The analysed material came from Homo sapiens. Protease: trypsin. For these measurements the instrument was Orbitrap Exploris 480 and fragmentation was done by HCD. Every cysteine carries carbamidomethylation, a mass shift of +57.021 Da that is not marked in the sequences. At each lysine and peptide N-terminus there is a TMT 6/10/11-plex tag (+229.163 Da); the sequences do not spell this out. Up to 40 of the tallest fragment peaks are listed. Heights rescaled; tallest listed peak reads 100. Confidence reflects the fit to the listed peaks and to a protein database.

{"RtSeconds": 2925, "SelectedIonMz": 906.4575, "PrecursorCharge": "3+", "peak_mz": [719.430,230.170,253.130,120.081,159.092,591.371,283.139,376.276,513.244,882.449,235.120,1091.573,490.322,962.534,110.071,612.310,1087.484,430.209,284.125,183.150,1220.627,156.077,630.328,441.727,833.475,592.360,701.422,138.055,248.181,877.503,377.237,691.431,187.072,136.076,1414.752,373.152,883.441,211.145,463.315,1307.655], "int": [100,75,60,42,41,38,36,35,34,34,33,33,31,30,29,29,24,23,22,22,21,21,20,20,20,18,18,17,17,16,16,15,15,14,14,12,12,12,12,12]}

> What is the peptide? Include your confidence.
FITQWGEESSGSSPLPGQFTVPH, probable

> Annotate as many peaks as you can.
719.430: b4
230.170: cleaved tag
253.130: y2
120.081: imm(F)
159.092: imm(W)
591.371: b3
283.139: PGQ internal
882.449: y8
235.120: y2-18
1091.573: b7
490.322: b2
962.534: b6
110.071: imm(H)
430.209: PGQF internal
183.150: PL-28 internal
1220.627: b8
156.077: y1
630.328: PGQFTV internal
441.727: y8^2
701.422: b4-18
377.237: b1
691.431: a4
187.072: GE internal
373.152: WGE internal
211.145: PL internal
1307.655: b9

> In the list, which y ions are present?
y1, y2 and y8.

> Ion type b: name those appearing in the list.
b1, b2, b3, b4, b6, b7, b8 and b9.

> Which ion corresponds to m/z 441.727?
The peak at m/z 441.727 comes from y8^2, that is, the last 8 residues (PGQFTVPH), charge 2+.